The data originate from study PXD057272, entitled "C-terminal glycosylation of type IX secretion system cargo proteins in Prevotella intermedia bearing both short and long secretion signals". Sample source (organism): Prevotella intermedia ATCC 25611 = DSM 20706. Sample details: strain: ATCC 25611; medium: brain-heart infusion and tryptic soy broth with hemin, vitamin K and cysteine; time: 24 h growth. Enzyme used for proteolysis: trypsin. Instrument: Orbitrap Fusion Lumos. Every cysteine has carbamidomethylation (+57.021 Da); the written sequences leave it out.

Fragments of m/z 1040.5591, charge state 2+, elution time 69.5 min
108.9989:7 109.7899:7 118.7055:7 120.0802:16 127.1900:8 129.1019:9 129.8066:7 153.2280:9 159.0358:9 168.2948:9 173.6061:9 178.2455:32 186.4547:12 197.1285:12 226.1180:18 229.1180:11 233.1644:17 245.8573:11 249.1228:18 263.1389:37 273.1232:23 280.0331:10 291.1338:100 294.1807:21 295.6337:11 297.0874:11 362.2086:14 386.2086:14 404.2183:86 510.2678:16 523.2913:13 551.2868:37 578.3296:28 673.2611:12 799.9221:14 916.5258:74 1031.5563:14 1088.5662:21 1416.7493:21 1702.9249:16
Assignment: (ac)-TFLFIGTGLGDPQINGIFK (0.90)
Modifications: acetylation on the N-terminus; Molecular formula: C99H150N22O27; Calculated mass: 2079.1041 Da; Precursor mass error: -0.2 ppm; Share of listed intensity explained: 67%; Observed mass: 2079.104 Da; Order taken from the database: T1-F2, G6-L9, P12-I14, N15-I17, F18-K19
Explained peaks:
108.9989 7 ?
109.7899 7 ?
118.7055 7 ?
120.0802 16 F immonium
127.1900 8 ?
129.1019 9 y1-H2O
129.8066 7 ?
153.2280 9 ?
159.0358 9 ?
168.2948 9 ?
173.6061 9 ?
178.2455 32 ?
186.4547 12 ?
197.1285 12 ?
226.1180 18 int. PQ
229.1180 11 ?
233.1644 17 ?
245.8573 11 ?
249.1228 18 ?
263.1389 37 a2
273.1232 23 b2-H2O
280.0331 10 ?
291.1338 100 b2
294.1807 21 y2
295.6337 11 ?
297.0874 11 ?
362.2086 14 ?
386.2086 14 b3-H2O
404.2183 86 b3
510.2678 16 int. PQING
523.2913 13 a4
551.2868 37 b4
578.3296 28 y5
673.2611 12 ?
799.9221 14 ?
916.5258 74 y8
1031.5563 14 y9
1088.5662 21 y10
1416.7493 21 y14
1702.9249 16 ?